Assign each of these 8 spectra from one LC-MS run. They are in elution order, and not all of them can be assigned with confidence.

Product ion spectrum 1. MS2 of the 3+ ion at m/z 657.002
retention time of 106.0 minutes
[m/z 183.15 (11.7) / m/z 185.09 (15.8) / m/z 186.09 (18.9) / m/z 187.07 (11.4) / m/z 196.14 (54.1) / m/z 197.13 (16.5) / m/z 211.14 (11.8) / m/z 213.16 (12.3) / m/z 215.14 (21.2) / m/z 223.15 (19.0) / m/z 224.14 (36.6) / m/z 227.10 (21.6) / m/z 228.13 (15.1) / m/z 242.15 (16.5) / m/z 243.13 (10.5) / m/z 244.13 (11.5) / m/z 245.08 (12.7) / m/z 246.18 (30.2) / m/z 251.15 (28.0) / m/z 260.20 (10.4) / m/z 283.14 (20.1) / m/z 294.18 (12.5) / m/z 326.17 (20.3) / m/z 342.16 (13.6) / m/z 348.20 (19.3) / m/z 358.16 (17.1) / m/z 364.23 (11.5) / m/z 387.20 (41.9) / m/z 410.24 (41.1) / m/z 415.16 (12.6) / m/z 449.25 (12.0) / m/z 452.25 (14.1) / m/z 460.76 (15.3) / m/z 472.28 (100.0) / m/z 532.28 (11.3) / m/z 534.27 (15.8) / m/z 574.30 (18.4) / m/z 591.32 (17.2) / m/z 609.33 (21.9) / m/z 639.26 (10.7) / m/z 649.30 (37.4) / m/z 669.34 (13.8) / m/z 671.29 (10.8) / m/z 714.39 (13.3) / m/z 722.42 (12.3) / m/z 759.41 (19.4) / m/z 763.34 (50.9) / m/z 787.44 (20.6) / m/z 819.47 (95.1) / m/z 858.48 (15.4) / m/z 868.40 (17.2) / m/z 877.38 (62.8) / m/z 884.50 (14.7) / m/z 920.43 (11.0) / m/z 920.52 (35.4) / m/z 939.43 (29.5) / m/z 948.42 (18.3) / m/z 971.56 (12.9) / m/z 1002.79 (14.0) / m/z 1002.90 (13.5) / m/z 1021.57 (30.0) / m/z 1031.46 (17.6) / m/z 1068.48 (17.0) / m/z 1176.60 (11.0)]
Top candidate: QIYFD[Dehydrated]NNATTPLHPEVK
Conf.: 65%
Other possibilities: QIYFDNNAT[Dehydrated]TPLHPEVK - 15%
Assignments (top candidate): internal PL-CO (183.15), internal NA (186.09), internal PL (211.14), internal LH-CO (223.15), b2-H2O (224.14), internal PE (227.10), b2 (242.15), y2 (246.18), internal LH (251.15), internal PEV (326.17), internal PLH (348.20), b3-H2O (387.20), y7^2 (410.24), internal TPLH (449.25), y8-NH3^2 (452.25), y8^2 (460.76), y4 (472.28), b4-H2O (534.27), internal PLHPE (574.30), y5-H2O (591.32), y5 (609.33), b5 (649.30), y6 (722.42), b6 (763.34), y7 (819.47), b7 (877.38), a8 (920.43), y8 (920.52), b8 (948.42), y9 (1021.57), b9-H2O (1031.46)

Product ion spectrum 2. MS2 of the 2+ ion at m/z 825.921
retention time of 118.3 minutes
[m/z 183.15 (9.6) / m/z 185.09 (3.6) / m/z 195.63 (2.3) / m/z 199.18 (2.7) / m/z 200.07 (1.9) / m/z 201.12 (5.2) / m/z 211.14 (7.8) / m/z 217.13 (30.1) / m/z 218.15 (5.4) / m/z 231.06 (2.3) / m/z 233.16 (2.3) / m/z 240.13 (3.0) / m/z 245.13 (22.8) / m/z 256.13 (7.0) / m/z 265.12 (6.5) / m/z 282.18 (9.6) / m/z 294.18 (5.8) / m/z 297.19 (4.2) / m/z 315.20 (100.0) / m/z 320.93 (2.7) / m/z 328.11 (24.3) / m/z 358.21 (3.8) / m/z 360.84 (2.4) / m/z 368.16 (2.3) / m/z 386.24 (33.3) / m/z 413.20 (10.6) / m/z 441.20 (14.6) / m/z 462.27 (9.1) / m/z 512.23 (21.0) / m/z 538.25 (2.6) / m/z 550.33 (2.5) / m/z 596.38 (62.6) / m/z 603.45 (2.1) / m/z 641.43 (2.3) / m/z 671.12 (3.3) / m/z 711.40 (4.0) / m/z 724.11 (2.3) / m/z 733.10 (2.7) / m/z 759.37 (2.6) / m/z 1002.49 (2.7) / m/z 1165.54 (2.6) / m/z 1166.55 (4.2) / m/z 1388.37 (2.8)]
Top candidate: TTAVAFAYDDPIAPAK
Conf.: 85%
Molecular formula: C76H115N17O24 | Bonds covered: 5 of 15 | Stretches of unproven order: T1-D9, P11-I12, A15-K16
Assignments: internal PI-CO (183.15), b2-H2O (185.09), y2-NH3 (201.12), internal PI (211.14), y2 (218.15), internal DD (231.06), internal APA (240.13), b3-H2O (256.13), internal PIA (282.18), y3-H2O (297.19), y3 (315.20), internal DDP (328.11), y4 (386.24), internal DDPI (441.20), y6 (596.38), y7 (711.40)

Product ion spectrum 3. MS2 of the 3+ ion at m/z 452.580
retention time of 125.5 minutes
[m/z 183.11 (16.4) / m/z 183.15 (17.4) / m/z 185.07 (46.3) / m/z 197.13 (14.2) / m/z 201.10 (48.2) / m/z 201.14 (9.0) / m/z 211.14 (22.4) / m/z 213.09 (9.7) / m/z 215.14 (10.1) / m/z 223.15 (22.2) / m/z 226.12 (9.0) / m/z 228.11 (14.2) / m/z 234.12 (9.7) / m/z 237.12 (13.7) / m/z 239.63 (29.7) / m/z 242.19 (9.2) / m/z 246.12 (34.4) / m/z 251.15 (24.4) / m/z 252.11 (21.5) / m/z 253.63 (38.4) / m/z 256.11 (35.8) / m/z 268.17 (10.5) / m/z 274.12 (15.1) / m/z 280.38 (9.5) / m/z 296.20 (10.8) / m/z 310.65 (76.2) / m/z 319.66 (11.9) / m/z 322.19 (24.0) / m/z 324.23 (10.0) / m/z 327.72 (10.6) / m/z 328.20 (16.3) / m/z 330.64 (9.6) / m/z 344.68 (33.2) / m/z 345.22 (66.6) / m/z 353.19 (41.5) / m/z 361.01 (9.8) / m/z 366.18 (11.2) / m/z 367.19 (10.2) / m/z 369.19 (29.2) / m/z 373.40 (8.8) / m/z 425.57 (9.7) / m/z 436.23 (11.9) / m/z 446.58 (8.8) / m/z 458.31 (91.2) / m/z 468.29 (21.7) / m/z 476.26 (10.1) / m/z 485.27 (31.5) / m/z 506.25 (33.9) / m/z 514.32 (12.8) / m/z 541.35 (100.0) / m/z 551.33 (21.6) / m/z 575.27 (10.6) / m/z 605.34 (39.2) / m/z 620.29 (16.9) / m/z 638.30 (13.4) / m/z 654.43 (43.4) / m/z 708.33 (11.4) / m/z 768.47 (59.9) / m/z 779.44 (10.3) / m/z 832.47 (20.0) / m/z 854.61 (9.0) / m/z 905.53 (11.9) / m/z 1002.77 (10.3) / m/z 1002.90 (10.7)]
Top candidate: W[Oxidation]AIHNIM[Oxidation]LGLR
Conf.: 75%
Assignments: a2 (246.12), b4-H2O^2 (253.63), b2-H2O (256.11), b2 (274.12), b5-H2O^2 (310.65), b5^2 (319.66), internal AIH (322.19), y3-NH3 (328.20), y3 (345.22), b6-H2O^2 (367.19), b3-H2O (369.19), internal AIHN (436.23), precursor-H2O^3 (446.58), y4 (458.31), y8^2 (485.27), y5-CH4SO (541.35), y5 (605.34), b5-H2O (620.29), b5 (638.30), y6-CH4SO (654.43), y7-CH4SO (768.47), y7 (832.47), y8-CH4SO (905.53)

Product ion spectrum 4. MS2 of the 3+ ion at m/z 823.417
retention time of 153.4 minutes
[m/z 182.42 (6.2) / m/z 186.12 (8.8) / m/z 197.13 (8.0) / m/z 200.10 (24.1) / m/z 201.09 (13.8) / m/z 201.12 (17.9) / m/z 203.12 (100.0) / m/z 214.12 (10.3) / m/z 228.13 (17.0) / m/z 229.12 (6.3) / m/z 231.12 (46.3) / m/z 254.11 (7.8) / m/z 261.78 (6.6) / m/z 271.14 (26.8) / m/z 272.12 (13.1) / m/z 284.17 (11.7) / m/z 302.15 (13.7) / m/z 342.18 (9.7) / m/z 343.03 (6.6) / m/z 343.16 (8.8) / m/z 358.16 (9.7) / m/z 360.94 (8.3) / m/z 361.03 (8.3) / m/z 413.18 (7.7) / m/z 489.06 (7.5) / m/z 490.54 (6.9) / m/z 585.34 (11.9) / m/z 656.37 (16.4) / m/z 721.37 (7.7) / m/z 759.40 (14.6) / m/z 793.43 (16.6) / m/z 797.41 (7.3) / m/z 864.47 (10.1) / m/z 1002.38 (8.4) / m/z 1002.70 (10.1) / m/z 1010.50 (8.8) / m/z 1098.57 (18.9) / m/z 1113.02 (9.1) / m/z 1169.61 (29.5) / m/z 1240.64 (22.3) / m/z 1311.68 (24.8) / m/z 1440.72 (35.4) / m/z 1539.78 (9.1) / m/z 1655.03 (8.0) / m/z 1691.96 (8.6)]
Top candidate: MVAQAAELNVEAAASFAHAISTHK isolated at M+1
Conf.: 98%
Molecular formula: C107H171N31O34S | Bonds covered: 12 of 23 | Stretches of unproven order: M1-V2, Q4-V10, S15-F16, I20-T22, H23-K24
Assignments: internal NV-CO (186.12), internal AQ (200.10), internal AE (201.09), internal IS (201.12), a2 (203.12), internal NV (214.12), internal LN (228.13), internal VE (229.12), b2 (231.12), internal AAE-H2O (254.11), internal AQA (271.14), internal AAE (272.12), y2 (284.17), b3 (302.15), internal AQAA (342.18), internal NVE (343.16), b4-NH3 (413.18), y5 (585.34), y6 (656.37), y7 (793.43), y8 (864.47), b10-NH3 (1010.50), y10 (1098.57), y11 (1169.61), y12 (1240.64), y13 (1311.68), y14 (1440.72)

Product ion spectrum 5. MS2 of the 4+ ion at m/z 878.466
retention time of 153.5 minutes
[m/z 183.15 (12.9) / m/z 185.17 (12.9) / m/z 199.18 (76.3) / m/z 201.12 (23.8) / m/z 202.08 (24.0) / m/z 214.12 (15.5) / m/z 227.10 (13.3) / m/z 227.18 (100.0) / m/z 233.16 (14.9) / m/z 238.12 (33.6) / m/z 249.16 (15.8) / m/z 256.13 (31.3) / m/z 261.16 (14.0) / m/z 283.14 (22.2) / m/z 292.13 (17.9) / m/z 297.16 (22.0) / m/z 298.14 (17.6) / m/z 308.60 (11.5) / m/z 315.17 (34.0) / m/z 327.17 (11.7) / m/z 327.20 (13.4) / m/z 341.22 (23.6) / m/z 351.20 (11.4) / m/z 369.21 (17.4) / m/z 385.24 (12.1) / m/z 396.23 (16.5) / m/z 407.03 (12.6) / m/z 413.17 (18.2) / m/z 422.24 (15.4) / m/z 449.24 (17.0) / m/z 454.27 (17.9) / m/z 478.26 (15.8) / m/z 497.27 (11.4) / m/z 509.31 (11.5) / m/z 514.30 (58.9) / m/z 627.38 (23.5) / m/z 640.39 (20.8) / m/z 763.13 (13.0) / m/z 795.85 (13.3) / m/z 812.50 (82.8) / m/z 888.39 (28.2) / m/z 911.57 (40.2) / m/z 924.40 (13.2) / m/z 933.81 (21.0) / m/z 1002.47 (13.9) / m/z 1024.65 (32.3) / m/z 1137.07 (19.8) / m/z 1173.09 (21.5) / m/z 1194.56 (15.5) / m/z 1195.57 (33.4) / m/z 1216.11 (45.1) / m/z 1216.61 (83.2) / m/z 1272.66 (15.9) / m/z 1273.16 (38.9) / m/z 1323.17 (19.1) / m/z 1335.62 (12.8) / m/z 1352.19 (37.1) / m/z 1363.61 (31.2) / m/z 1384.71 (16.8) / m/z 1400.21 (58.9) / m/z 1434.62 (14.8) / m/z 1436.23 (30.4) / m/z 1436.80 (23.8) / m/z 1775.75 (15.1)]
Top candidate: ILVNSIAPGTISAYSGRDEEPEADLVGKIPLER isolated at M+1
Conf.: 35%
Assignments: a2 (199.18), b2 (227.18), internal PGT-H2O (238.12), internal PGT (256.13), internal NSI-H2O (297.16), internal PEA (298.14), internal NSI (315.17), internal APGT (327.17), internal LVN (327.20), internal SIAP (369.21), internal PEAD (413.17), y4-NH3 (497.27), b5-H2O (509.31), y4 (514.30), y5 (627.38), y7 (812.50), y8 (911.57), y26^3 (933.81), y9 (1024.65), y20^2 (1137.07), y22^2 (1216.11), y22^2+i (1216.61), y23^2 (1272.66), y23^2+i (1273.16), y24^2 (1323.17), y26^2 (1400.21), y13 (1436.80)

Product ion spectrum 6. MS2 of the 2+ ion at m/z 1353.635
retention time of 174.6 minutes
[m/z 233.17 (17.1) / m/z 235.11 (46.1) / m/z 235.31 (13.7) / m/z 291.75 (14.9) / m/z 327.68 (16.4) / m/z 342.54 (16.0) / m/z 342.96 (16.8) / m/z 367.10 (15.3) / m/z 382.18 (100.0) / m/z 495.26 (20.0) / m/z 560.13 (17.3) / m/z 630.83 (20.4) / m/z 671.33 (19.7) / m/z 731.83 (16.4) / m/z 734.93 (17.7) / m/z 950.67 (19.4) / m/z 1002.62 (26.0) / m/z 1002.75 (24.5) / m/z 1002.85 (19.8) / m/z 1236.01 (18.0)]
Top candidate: unidentified

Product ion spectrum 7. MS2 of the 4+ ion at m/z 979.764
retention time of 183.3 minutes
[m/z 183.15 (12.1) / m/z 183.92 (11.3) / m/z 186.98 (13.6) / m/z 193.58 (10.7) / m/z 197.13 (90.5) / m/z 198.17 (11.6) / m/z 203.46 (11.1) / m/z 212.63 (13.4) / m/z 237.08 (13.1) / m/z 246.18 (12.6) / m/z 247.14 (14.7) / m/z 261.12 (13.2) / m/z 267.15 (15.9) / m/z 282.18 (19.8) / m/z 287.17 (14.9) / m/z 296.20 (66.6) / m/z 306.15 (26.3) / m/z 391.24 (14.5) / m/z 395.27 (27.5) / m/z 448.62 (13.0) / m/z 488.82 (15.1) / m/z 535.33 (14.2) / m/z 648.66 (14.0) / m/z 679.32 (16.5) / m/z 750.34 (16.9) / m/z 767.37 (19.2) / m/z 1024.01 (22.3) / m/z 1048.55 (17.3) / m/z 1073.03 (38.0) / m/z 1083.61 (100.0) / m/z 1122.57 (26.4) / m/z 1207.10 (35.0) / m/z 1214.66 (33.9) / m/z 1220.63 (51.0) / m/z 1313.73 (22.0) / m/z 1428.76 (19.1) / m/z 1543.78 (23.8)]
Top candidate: SAFLANYPALIASGVPVVVGTTGWDDVMPQVREEVVK isolated at M+1
Conf.: 90%
Molecular formula: C178H280N44O53S | Bonds covered: 12 of 36 | Stretches of unproven order: S1-F3, L4-Y7, P8-L10, I11-V15, P16-V17, V19-W24, P29-V35, V36-K37
Assignments: internal VP (197.13), y2 (246.18), internal YP (261.12), internal PAL (282.18), internal VPV (296.20), b3 (306.15), internal PALI (395.27), b7-NH3 (750.34), b7 (767.37), b10 (1048.55), y19^2 (1073.03), y9 (1083.61), y20^2 (1122.57), y10 (1214.66), y22^2 (1220.63), y11 (1313.73), y12 (1428.76), y13 (1543.78)

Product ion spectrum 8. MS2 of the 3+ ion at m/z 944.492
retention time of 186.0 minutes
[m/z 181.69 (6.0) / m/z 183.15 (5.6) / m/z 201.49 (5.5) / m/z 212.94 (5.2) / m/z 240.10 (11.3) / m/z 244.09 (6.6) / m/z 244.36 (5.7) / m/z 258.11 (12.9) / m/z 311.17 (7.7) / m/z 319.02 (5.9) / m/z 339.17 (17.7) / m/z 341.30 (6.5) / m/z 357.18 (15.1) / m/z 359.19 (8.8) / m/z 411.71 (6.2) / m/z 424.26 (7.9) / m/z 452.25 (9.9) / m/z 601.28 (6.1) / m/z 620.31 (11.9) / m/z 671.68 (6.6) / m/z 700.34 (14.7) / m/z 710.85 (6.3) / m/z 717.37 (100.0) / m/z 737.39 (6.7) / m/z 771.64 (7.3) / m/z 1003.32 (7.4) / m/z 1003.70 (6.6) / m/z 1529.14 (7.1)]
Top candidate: EQVIVANIDQLVLITSFDDPPFNSR isolated at M+1
Conf.: 55%
Assignments: b2-H2O (240.10), internal DQ (244.09), b2 (258.11), b3-H2O (339.17), b3 (357.18), y6^2 (359.19), b4-H2O (452.25), y5 (620.31), y6-NH3 (700.34), y6 (717.37), b7-NH3 (737.39)

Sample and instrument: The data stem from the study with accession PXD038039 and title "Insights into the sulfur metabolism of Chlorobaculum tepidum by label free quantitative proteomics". The origin of the sample is Chlorobaculum tepidum TLS. Sample conditions: material: whole cell lysate; time: 40 hours post incubation. The digest was prepared with trypsin. Fragmentation | HCD.